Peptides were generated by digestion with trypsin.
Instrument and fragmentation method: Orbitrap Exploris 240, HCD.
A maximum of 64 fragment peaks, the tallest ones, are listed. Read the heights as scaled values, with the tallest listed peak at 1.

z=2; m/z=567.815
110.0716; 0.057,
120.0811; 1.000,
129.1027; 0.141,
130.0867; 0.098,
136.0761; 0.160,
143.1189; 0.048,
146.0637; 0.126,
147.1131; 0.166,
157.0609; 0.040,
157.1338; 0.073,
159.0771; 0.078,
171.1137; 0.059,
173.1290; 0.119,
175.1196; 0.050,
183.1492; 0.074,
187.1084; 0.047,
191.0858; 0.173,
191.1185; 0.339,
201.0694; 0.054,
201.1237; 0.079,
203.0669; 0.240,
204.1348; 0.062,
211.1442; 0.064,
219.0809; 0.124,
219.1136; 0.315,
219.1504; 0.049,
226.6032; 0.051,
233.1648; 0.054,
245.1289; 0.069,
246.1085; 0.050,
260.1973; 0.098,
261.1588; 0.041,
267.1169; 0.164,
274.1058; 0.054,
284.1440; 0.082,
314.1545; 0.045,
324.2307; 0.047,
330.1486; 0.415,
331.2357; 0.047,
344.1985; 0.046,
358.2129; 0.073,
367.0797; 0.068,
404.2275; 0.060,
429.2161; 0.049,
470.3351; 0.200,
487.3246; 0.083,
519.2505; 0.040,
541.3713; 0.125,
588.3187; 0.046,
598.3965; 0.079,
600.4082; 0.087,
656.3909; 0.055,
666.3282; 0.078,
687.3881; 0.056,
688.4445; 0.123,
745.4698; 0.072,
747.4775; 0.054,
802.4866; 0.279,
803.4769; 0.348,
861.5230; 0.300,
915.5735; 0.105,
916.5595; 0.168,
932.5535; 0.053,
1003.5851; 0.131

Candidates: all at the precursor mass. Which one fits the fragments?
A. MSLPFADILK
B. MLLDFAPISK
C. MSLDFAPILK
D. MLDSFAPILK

C, sequence MSLDFAPILK. Matched b and y ions: 7 for A, 4 for B, 9 for C and 7 for D.

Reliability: secure
Peak assignments: 120.0811 = imm. F, 129.1027 = y1-H2O, 130.0867 = y1-NH3, 147.1131 = y1, 191.0858 = a2, 201.0694 = b2-H2O, 219.0809 = b2, 260.1973 = y2, 314.1545 = b3-H2O, 324.2307 = internal PIL, 470.3351 = y4, 541.3713 = y5, 688.4445 = y6, 803.4769 = y7, 916.5595 = y8, 1003.5851 = y9
Probably co-isolated: FAIGFGPILAK/2 at m/z 567.34, with 219.1136 = b2, 331.2357 = y3, 598.3965 = y6, 802.4866 = y8, 915.5735 = y9